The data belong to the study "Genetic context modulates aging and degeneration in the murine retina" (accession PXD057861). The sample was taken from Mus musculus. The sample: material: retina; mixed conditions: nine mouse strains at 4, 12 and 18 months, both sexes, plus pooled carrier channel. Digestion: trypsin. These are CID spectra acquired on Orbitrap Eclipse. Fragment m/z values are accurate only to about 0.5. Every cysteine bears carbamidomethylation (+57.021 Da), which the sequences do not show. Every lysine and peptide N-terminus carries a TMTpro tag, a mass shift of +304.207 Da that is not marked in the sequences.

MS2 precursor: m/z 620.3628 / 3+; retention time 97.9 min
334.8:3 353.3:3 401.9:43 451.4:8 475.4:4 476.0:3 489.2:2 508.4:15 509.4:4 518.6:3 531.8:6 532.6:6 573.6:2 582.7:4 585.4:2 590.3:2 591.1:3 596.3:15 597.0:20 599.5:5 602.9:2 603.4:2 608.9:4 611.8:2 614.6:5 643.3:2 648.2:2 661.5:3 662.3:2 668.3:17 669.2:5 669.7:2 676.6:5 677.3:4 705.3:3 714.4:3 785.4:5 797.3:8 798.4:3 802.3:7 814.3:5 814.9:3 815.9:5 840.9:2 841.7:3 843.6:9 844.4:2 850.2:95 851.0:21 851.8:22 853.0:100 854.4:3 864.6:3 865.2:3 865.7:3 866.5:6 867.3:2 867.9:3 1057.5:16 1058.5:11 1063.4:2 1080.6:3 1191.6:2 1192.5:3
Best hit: RLIDFLECGK
ID confidence: very high
Chemical formula: C71[13C]14H141N17[15N]4O22S
Calculated monoisotopic mass: 1858.0632 Da
Error: +1.8 ppm
Cleavages seen: 7 of 9
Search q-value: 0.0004
Protein match: Probable ATP-dependent RNA helicase DDX5 (Ddx5, Q61656)
Taxon: Mus musculus
Measured neutral mass: 1858.067 Da
Termini: one end was not made by the enzyme
Stretches of unproven order: R1-L2, I3-D4
Annotated peaks: b4^2 = 401.9 | y1 = 451.4 | b5^2 = 475.4 | y2 = 508.4 | y2 isotope = 509.4 | b6^2 = 531.8 | b7^2 = 596.3 | y8^2 = 643.3 | y3 = 668.3 | y3 isotope = 669.2 | b4-NH3 = 785.4 | y4 = 797.3 | y4 isotope = 798.4 | y6 = 1057.5 | y6 isotope = 1058.5 | b7 = 1191.6